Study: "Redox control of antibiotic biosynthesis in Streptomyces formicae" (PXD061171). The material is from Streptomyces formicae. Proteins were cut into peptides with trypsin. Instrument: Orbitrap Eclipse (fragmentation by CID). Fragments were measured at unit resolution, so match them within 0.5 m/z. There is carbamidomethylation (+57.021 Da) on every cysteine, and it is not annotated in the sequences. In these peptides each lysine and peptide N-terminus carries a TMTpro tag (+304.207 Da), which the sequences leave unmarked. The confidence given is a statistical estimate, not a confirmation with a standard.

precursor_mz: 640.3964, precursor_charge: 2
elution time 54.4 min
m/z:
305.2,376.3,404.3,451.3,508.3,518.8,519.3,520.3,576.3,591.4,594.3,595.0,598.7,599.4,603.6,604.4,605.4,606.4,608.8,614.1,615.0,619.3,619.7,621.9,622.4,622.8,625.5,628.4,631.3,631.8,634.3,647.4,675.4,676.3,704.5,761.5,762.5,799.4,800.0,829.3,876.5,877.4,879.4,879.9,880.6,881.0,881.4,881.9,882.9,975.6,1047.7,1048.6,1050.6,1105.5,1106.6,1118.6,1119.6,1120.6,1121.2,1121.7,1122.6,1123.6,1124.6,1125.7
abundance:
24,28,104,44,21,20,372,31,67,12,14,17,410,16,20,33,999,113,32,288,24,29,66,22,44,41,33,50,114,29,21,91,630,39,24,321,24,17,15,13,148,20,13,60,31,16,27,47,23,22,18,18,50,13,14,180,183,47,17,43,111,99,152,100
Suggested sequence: VDGVPGK
Certainty: very strong, 99%
Elemental formula: C45[13C]14H100N10[15N]4O16; Theoretical neutral mass: 1278.7793 Da; Bonds covered: 6 of 6
Fragment assignments: 605.4 = y3 | 675.4 = b4 | 519.3 = b2 | 761.5 = y5 | 876.5 = y6 | 631.3 = parent-H2O^2+ | 606.4 = y3 isotope | 404.3 = b1 | 647.4 = a4 | 576.3 = b3 | 451.3 = y1 | 676.3 = b4 isotope | 520.3 = b2 isotope | 376.3 = a1 | 704.5 = y4 | 762.5 = y5 isotope | 508.3 = y2 | 877.4 = y6 isotope